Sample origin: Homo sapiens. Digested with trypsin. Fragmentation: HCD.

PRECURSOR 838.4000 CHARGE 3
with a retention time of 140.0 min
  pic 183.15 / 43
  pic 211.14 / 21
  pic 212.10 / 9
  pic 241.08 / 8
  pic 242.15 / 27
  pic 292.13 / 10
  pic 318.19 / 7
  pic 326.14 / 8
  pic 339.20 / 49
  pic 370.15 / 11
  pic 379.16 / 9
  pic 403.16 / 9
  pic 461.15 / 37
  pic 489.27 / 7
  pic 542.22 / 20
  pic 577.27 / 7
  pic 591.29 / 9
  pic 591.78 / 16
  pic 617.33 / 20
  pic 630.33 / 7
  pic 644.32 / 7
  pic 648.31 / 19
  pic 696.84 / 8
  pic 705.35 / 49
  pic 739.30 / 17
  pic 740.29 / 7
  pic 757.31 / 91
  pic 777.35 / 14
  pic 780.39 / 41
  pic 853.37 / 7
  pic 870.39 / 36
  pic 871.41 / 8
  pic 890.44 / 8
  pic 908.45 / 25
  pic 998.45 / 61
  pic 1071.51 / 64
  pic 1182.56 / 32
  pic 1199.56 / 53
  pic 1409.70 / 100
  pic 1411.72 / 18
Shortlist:
#1 (ac)-M(ox)TQNDSQLQPIQYQYQDNIK [probable]
Modified residues: acetylation on the N-terminus and oxidation on M1; Elemental formula: C107H165N29O39S; Share of listed intensity explained: 59%
Matched peaks: 183.15 int(PI-CO) | 211.14 int(PI) | 242.15 int(QL) | 292.13 int(QY) | 339.20 int(LQP) | 489.27 y4 | 591.29 y9-H2O(2+) | 591.78 y9-NH3(2+) | 617.33 y5 | 630.33 int(PIQYQ) | 696.84 y11-NH3(2+) | 705.35 y11(2+) | 780.39 y6 | 890.44 y7-H2O | 908.45 y7 | 1071.51 y8 | 1182.56 y9-NH3 | 1199.56 y9 | 1409.70 y11